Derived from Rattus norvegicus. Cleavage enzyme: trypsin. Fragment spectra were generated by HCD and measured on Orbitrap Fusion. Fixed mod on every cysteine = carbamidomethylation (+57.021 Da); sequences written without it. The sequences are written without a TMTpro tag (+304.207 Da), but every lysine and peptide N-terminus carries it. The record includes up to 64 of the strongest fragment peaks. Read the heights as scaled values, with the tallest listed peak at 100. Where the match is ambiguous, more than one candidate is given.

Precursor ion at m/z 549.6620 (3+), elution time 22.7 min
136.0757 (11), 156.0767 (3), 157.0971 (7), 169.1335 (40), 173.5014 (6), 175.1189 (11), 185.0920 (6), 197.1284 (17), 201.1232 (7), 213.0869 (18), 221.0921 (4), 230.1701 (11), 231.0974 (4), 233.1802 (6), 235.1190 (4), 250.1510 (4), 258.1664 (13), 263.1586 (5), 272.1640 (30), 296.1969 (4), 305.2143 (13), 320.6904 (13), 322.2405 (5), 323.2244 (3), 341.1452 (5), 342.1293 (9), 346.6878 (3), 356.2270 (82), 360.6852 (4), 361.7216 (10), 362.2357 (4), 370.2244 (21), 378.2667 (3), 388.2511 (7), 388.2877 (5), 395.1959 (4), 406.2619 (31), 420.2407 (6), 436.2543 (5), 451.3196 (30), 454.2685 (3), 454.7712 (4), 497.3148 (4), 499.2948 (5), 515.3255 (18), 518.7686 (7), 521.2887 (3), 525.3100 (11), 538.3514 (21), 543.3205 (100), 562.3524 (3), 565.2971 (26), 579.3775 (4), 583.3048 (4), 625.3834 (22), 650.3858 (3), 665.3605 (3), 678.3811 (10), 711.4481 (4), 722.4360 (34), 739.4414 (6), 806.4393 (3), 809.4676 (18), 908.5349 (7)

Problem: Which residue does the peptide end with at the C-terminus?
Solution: Lysine [K].

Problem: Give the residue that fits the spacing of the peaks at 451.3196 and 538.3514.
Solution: Gap: 87.0318 | Match: serine (S) | Residue mass: 87.0320

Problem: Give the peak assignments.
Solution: 543.3205 = b2, 169.1335 = int. PV-CO, 722.4360 = y4, 406.2619 = b1, 451.3196 = y1, 272.1640 = b2²⁺, 625.3834 = y3, 370.2244 = b4²⁺, 538.3514 = y2, 809.4676 = y5, 515.3255 = a2, 197.1284 = int. PV, 305.2143 = intact tag, 320.6904 = b3²⁺, 525.3100 = b2-H2O, 361.7216 = y4²⁺, 908.5349 = y6, 157.0971 = int. SP-CO, 739.4414 = b4, 185.0920 = int. SP, 263.1586 = b2-H2O²⁺, 235.1190 = int. HP, 711.4481 = a4, 296.1969 = int. PVV, 454.7712 = y6²⁺, 378.2667 = a1, 454.2685 = b6-H2O²⁺

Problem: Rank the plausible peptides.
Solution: THPVVSPSSK
Reliability: confident, 99%
Competing matches: nothing close

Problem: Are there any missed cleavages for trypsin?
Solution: Zero.

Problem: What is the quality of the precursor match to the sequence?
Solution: Referenced to the computed m/z of 549.6622, the error is -0.4 ppm.

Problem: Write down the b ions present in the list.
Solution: b1, b2, b3 and b4.